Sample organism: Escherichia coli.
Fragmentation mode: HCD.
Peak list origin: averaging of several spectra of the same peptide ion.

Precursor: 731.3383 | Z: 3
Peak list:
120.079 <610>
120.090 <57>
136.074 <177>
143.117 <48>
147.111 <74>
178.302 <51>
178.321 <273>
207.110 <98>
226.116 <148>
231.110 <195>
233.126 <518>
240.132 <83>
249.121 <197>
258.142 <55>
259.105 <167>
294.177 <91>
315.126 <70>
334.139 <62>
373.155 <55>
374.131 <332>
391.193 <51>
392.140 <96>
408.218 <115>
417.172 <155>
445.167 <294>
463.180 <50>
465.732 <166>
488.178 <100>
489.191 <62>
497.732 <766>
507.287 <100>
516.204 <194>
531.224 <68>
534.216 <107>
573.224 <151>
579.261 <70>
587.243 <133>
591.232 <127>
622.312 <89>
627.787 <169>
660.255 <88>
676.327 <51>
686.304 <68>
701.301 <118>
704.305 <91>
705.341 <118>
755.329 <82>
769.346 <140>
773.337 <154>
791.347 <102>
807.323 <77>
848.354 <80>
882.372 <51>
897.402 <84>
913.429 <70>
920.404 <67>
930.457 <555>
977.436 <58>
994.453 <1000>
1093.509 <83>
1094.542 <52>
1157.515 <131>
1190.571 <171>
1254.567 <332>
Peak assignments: immonium F = 120.08 | immonium Y = 136.07 | y1 = 147.11 | int(PQ) = 226.12 | int(GIS-H2O) = 240.13 | a2 = 249.12 | int(GIS) = 258.14 | b2-H2O = 259.11 | y2 = 294.18 | int(DAAG) = 315.13 | int(FDA) = 334.14 | int(PQM(+15.99)) = 373.16 | b3-H2O = 374.13 | y3-NH3 = 391.19 | b3 = 392.14 | y3 = 408.22 | b4-H2O = 445.17 | b4 = 463.18 | y8-CH4SO(2+) = 465.73 | int(PQM(+15.99)D) = 488.18 | y8(2+) = 497.73 | y4 = 507.29 | b5-H2O = 516.20 | b5 = 534.22 | b6-H2O = 573.22 | y9(2+) = 579.26 | int(PQM(+15.99)DV) = 587.24 | b6 = 591.23 | y5 = 622.31 | y10(2+) = 627.79 | b7-H2O = 686.30 | y6-CH4SO = 705.34 | y6 = 769.35 | b8-H2O = 773.34 | b8 = 791.35 | y7 = 897.40 | b9-H2O = 920.40 | y8-CH4SO = 930.46 | y8-NH3 = 977.44 | y8 = 994.45 | y9-CH4SO = 1093.51 | y9 = 1157.52 | y10-CH4SO = 1190.57 | y10 = 1254.57
Suggested sequence: EFDAAGISFPYPQM(+15.99)DVNFK, probability 99%
Modified residues: oxidation on M14 | Theoretical neutral mass: 2190.9932 Da | Share of listed intensity explained: 78% | Cleavages seen: 15 of 18 | From protein: Small-conductance mechanosensitive channel (mscS, P0C0S1) | Location: 260-278